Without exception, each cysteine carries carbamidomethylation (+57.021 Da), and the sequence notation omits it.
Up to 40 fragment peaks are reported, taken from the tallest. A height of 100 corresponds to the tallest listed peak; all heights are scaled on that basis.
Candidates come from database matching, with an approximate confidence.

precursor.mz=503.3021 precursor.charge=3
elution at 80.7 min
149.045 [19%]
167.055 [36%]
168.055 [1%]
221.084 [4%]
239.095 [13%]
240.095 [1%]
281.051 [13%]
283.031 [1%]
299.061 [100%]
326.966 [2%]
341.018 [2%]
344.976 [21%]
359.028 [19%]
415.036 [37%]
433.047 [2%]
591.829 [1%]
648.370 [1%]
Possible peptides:
#1 VLLPESFLIVTVR and a sodium ion in place of a proton (+21.982 Da), position not fixed by the fragments (tentative, 40%)
Neutral mass: 1506.884 Da
Ions assigned: {"y10^2": 591.829, "y11^2": 648.370}

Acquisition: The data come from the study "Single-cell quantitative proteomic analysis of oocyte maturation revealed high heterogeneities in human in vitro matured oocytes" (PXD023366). Sample organism: Homo sapiens. Protein cleavage by trypsin. Measured on Q Exactive HF (HCD).